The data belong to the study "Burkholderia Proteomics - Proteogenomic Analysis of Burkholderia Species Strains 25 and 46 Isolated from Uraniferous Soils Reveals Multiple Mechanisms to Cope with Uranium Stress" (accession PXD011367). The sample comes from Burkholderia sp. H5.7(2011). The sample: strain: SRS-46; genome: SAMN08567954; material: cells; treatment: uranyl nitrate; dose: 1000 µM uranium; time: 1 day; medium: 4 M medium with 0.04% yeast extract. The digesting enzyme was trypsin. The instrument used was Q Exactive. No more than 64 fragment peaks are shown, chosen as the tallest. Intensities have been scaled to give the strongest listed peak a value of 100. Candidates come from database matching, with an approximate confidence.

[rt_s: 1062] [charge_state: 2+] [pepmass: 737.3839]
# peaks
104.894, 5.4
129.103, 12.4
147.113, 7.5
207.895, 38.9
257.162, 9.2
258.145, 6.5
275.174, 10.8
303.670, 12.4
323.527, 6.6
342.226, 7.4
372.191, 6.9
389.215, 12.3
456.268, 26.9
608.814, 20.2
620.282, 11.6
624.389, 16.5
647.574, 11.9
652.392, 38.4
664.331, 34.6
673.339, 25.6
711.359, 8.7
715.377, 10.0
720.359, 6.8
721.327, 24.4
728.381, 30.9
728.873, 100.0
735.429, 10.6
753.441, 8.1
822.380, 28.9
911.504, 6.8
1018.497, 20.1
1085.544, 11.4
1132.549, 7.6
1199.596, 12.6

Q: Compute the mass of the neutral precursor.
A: 1472.753 Da = 2 × (m/z − 1.00728).

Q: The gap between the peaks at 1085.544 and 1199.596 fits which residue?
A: The residue matching the gap of 114.052 is asparagine (N), residue mass 114.043.

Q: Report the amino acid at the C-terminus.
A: K, that is, lysine.

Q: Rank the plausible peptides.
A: GKRNPVTTGC[Propionamide]NQK (90%)

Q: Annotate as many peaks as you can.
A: 129.103 -> y(1)-H2O, 147.113 -> y(1), 257.162 -> y(2)-H2O, 258.145 -> y(2)-NH3, 275.174 -> y(2), 342.226 -> b(3), 372.191 -> y(3)-NH3, 389.215 -> y(3), 456.268 -> b(4), 620.282 -> y(5), 652.392 -> b(6), 664.331 -> b(12)^2, 721.327 -> y(6), 728.381 -> parent-H2O^2, 728.873 -> parent-NH3^2, 735.429 -> b(7)-H2O, 753.441 -> b(7), 822.380 -> y(7), 911.504 -> b(9), 1018.497 -> y(9), 1085.544 -> b(10), 1132.549 -> y(10), 1199.596 -> b(11)

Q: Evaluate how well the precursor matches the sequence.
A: Taking 737.3832 as the calculated m/z, the error equals +1.0 ppm.

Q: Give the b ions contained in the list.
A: b3, b4, b6, b7, b9, b10, b11 and b12.

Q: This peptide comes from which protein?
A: Membrane protein (VL15_26790, A0A0J5WMJ2, Burkholderia cepacia), residues 178 to 190; number of other genes with the same peptide: 6.

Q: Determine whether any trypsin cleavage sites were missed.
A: The missed-cleavage count is 2, with no cut after K2 and R3.